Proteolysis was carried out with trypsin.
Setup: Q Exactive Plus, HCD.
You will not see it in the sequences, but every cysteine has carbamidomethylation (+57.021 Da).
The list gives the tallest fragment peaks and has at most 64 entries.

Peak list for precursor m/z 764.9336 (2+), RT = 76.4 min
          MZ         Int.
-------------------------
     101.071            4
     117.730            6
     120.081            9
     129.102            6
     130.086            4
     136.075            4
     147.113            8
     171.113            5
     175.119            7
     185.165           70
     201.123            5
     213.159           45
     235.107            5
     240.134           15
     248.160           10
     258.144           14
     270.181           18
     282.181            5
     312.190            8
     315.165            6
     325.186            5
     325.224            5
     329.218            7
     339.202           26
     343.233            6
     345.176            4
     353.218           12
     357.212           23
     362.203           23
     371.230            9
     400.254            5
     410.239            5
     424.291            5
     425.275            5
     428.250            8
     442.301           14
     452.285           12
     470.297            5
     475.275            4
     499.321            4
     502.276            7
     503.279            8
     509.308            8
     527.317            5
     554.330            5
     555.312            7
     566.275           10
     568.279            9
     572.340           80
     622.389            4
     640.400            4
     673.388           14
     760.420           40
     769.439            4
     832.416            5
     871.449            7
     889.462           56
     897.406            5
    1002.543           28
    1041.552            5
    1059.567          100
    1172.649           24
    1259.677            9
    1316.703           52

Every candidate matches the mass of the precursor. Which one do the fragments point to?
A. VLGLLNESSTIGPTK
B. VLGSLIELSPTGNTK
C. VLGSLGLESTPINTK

Answer: C (VLGSLGLESTPINTK).

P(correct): 0.99
Peak annotations:
- 1059.567: y10
- 572.340: y5
- 185.165: a2
- 889.462: y8
- 1316.703: y13
- 213.159: b2
- 760.420: y7
- 1002.543: y9
- 339.202: b4-H2O
- 1172.649: y11
- 362.203: y3
- 357.212: b4
- 270.181: b3
- 240.134: internal LGS-H2O
- 258.144: internal LGS
- 673.388: y6
- 442.301: a5
- 452.285: b5-H2O
- 248.160: y2
- 1259.677: y12
- 371.230: internal LGSL
- 147.113: y1
- 509.308: b6-H2O
- 312.190: internal TPI
- 871.449: y8-H2O
- 555.312: y5-NH3
- 329.218: a4
- 315.165: internal GSLG
- 129.102: y1-H2O
- 171.113: internal LG
- 554.330: y5-H2O
- 325.186: internal PIN
- 527.317: b6
- 470.297: b5
- 201.123: internal SL
- 1041.552: y10-H2O
- 345.176: y3-NH3
- 769.439: b8
- 640.400: b7
- 622.389: b7-H2O
- 499.321: a6
- 130.086: y1-NH3